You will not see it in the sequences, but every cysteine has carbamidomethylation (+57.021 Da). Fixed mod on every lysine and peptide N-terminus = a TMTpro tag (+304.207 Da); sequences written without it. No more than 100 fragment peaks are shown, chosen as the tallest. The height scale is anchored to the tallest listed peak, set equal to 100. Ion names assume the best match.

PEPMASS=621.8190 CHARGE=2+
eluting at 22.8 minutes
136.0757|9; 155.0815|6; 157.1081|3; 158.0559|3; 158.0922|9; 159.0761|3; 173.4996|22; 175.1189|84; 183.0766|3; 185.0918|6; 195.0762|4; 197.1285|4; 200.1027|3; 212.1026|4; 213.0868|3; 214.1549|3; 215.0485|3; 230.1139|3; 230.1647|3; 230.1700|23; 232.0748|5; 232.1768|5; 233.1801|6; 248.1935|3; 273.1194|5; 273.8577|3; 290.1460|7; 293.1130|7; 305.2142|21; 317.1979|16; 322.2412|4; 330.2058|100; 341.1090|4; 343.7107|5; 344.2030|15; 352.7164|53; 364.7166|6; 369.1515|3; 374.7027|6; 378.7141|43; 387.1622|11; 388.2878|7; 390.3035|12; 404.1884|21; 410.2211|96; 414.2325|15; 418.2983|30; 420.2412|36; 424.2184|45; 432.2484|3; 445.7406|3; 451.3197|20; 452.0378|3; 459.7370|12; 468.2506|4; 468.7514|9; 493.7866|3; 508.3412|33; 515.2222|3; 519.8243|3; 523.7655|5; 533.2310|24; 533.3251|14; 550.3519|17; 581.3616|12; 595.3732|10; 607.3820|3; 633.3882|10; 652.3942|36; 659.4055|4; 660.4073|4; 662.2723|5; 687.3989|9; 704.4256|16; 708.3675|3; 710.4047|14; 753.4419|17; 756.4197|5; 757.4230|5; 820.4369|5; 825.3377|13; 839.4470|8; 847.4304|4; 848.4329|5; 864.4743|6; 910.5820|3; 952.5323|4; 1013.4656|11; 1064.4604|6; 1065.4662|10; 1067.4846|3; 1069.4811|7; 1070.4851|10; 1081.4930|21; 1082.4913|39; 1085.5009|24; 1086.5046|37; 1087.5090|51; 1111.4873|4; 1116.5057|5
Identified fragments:
175.1189 y1 +R
290.1460 y2 +D
404.1884 y3 +N
533.2310 y4 +E
662.2723 y5 +E
825.3377 y6 +Y
418.2983 b1 +I
581.3616 b2 +Y
710.4047 b3 +E
839.4470 b4 +E
157.1081 y1-H2O
158.0922 y1-NH3
273.1194 y2-NH3
387.1622 y3-NH3
515.2222 y4-H2O
390.3035 a1
136.0757 imm Y
305.2142 whole tag
Sequence: IYEENDR
Conf.: near certain
Theoretical neutral mass: 1241.6213 Da | Explained intensity: 21% | Bonds covered: 6 of 6 | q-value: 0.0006 | Source protein: Secretogranin-3 (Scg3, P47868) | Precursor neutral mass: 1241.623 Da

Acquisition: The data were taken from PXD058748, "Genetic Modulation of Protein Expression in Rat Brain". Sample organism: Rattus norvegicus. Experimental condition: material: whole brain. Proteolysis was carried out with trypsin. Instrument = Orbitrap Fusion; fragmentation = HCD.